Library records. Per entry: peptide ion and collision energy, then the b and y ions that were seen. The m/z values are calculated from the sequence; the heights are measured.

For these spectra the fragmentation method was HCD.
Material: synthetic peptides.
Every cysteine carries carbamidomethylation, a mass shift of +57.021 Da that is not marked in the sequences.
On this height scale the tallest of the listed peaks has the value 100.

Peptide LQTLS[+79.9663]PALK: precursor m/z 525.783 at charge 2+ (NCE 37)
1) 147.113	50 (y1)
2) 242.150	36 (b2)
3) 260.197	27 (y2)
4) 331.234	10 (y3)
5) 343.198	8 (b3)
6) 428.287	100 (y4)
7) 595.285	6 (y5)
8) 809.417	14 (y7)

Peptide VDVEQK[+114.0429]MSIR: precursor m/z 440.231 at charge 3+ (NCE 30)
1) 175.119	34 (y1)
2) 215.103	61 (b2)
3) 288.203	13 (y2)
4) 314.171	7 (b3)
5) 374.710	8 (y5++)
6) 375.235	84 (y3)
7) 438.740	9 (y6++)
8) 443.214	7 (b4)
9) 503.261	10 (y7++)
10) 506.276	100 (y4)
11) 552.795	11 (y8++)
12) 571.272	4 (b5)
13) 610.309	10 (y9++)
14) 748.413	46 (y5)
15) 813.410	2 (b6)
16) 876.472	43 (y6)
17) 1005.515	37 (y7)

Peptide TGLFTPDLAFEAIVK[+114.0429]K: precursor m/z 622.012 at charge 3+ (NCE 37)
1) 147.113	8 (y1)
2) 159.076	26 (b2)
3) 272.160	30 (b3)
4) 389.251	100 (y2)
5) 419.229	6 (b4)
6) 474.779	1 (y7++)
7) 488.319	74 (y3)
8) 520.277	13 (b5)
9) 601.403	34 (y4)
10) 617.329	2 (b6)
11) 672.440	55 (y5)
12) 672.880	9 (y11++)
13) 723.404	2 (y12++)
14) 732.356	11 (b7)
15) 801.483	30 (y6)
16) 845.440	6 (b8)
17) 916.477	7 (b9)
18) 948.551	24 (y7)
19) 1019.588	13 (y8)
20) 1132.672	4 (y9)
21) 1247.699	4 (y10)
22) 1344.752	5 (y11)

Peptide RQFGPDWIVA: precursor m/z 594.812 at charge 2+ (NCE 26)
1) 189.123	39 (y2)
2) 285.167	2 (b2)
3) 302.207	2 (y3)
4) 432.235	3 (b3)
5) 444.212	51 (b7++)
6) 489.257	3 (b4)
7) 500.754	22 (b8++)
8) 550.288	7 (b9++)
9) 701.337	22 (b6)
10) 887.416	87 (b7)
11) 1000.500	100 (b8)